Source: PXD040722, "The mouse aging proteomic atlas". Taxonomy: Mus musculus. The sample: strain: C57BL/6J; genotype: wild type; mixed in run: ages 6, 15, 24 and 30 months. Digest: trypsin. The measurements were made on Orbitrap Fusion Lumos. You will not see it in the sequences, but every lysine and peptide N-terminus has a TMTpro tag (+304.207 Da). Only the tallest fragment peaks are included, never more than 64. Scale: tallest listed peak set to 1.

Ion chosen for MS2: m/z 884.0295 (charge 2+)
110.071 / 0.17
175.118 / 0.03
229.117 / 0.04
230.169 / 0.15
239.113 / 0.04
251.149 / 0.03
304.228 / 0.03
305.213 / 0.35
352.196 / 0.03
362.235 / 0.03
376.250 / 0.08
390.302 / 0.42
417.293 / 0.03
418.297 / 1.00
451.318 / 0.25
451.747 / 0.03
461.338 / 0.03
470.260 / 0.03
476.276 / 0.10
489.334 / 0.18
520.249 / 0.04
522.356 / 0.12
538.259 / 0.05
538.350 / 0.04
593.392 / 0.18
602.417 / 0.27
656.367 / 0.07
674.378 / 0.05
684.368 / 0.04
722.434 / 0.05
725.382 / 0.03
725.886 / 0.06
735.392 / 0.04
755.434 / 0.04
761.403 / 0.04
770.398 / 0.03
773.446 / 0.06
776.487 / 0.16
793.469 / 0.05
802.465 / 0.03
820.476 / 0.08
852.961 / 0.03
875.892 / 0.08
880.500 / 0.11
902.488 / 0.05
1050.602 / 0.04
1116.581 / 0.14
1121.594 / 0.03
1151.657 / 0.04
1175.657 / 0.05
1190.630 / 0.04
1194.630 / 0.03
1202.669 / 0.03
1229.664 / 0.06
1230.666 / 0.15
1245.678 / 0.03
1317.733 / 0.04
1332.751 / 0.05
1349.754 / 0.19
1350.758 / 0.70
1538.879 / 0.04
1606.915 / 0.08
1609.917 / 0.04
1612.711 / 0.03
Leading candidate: IPTTGISAEAAK (99%)
Modified residues: only the fixed ones
Elemental formula: C66[13C]14H137N15[15N]4O24
Monoisotopic mass: 1766.0435 Da
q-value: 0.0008
Taxon: Mus musculus
Peaks accounted for: 305.213 (intact tag); 390.302 (a1); 418.297 (b1); 451.318 (y1); 470.260 (int(PTTGI)); 522.356 (y2); 593.392 (y3); 722.434 (y4); 793.469 (y5); 880.500 (y6); 1050.602 (y8); 1151.657 (y9); 1349.754 (y11)